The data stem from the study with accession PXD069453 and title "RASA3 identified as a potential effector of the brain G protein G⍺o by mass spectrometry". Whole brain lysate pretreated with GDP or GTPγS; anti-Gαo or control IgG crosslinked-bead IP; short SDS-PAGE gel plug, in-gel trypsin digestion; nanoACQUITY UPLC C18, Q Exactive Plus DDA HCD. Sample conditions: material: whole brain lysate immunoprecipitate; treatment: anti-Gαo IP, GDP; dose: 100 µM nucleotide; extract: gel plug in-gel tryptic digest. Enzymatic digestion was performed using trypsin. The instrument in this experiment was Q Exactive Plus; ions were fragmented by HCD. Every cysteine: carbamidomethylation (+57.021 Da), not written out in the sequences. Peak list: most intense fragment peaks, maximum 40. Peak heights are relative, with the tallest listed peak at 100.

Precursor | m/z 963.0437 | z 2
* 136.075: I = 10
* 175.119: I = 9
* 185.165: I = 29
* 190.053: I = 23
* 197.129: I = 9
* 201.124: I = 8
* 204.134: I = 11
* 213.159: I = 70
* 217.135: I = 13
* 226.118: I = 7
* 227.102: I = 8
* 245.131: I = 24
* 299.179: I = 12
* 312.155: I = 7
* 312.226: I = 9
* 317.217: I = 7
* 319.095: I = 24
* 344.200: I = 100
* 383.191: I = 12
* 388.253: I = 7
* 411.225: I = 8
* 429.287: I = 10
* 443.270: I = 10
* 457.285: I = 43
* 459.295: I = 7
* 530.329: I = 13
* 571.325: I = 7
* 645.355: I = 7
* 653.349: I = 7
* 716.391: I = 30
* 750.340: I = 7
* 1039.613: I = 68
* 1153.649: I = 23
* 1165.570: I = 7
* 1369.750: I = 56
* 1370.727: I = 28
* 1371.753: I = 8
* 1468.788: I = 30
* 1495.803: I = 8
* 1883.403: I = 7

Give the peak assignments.
a2 = 185.165, y2 = 204.134, b2 = 213.159, int ML-CO = 217.135, int ML = 245.131, y3 = 317.217, b3 = 344.200, y4 = 388.253, a4 = 429.287, int VMLV = 443.270, b4 = 457.285, y5 = 459.295, y6 = 530.329, y7 = 645.355, y8 = 716.391, y11 = 1039.613, y12 = 1153.649, y15 = 1468.788

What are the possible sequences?
IVMLVSENPLLADAAALGK (high)

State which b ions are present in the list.
b2, b3 and b4.